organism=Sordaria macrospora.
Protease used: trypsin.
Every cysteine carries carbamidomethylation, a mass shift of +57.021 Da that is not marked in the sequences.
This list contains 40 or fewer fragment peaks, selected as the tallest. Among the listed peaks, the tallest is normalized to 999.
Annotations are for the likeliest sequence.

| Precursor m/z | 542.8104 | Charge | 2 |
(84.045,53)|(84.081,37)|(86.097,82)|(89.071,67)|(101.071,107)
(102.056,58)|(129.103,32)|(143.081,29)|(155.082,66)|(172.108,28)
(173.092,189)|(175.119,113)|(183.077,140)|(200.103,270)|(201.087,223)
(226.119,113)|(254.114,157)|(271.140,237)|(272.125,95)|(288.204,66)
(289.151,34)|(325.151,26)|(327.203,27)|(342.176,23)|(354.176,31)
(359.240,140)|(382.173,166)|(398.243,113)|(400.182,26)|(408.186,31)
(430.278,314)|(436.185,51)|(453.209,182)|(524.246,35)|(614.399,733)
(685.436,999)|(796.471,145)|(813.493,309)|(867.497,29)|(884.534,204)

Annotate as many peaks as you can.
y1+ +R = 175.12; y2+ +I = 288.20; y3+ +A = 359.24; y4+ +A = 430.28; y6+ +AL = 614.40; y7+ +A = 685.44; y8+ +Q = 813.49; y9+ +A = 884.53; b2+ +EA = 201.09; b3+ +A = 272.13; b4+ +Q = 400.18; y8-NH3+ = 796.47; b2-H2O+ = 183.08; b3-H2O+ = 254.11; b4-H2O+ = 382.17; b5-H2O+ = 453.21; b6-H2O+ = 524.25; a1+ = 102.06; a2+ = 173.09; int(AA) = 143.08; int(AQ-CO) = 172.11; int(AQ) = 200.10; int(AAQ) = 271.14; int(AALA) = 327.20; int(AAQA) = 342.18; immonium E-H2O = 84.05; immonium L/I = 86.10; immonium Q = 101.07

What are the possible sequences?
EAAQAALAAIR, 99%

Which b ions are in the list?
b2, b3 and b4.